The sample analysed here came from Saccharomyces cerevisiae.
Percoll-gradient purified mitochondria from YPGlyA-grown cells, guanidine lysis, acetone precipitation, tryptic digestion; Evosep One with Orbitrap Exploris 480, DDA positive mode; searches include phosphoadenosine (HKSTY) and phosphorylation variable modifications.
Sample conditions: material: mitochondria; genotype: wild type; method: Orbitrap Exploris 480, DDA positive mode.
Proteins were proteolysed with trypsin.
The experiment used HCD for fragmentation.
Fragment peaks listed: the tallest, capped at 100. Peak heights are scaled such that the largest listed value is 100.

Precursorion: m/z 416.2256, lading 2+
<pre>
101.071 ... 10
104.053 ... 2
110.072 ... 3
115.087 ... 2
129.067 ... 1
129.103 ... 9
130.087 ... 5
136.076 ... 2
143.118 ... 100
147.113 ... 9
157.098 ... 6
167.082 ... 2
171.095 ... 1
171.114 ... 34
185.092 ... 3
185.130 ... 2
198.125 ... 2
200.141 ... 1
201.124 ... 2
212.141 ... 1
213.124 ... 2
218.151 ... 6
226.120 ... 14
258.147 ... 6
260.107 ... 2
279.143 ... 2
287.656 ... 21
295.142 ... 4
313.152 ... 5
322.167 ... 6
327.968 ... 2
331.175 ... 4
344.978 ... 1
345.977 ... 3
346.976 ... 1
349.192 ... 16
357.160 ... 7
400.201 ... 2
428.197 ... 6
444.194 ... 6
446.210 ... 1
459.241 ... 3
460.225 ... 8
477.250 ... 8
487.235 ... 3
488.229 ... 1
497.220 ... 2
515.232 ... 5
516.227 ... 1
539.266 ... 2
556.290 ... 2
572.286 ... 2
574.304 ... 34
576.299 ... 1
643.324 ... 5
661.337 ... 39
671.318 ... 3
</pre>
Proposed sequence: GLSPQMAK
Est. probability: 0.99
Modified residues: none | Chemical formula: C35H62N10O11S | Share of listed intensity explained: 89% | Cleavages seen: 6 of 7 | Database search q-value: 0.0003 | From protein: Succinate--CoA ligase [ADP-forming] subunit beta, mitochondrial (LSC2, P53312) | Protein positions: 191-198 | Taxon: Saccharomyces cerevisiae | Neutral mass: 830.437 Da
Peak labels:
mz,ion
101.07,Q immonium
104.05,M immonium
129.10,y1-H2O
130.09,y1-NH3
143.12,a2
147.11,y1
157.10,internal-SP-CO
167.08,internal-SP-H2O
171.11,b2
185.09,internal-SP
198.13,internal-PQ-CO
200.14,y2-H2O
201.12,y2-NH3
218.15,y2
226.12,internal-PQ
258.15,b3
260.11,internal-QM
279.14,y5-NH3(2+)
287.66,y5(2+)
295.14,internal-SPQ-H2O
313.15,internal-SPQ
322.17,y6-H2O(2+)
331.18,y6(2+)
349.19,y3
357.16,internal-PQM
428.20,internal-PQMA
444.19,internal-SPQM
459.24,y4-H2O
460.23,y4-NH3
477.25,y4
574.30,y5
643.32,y6-H2O
661.34,y6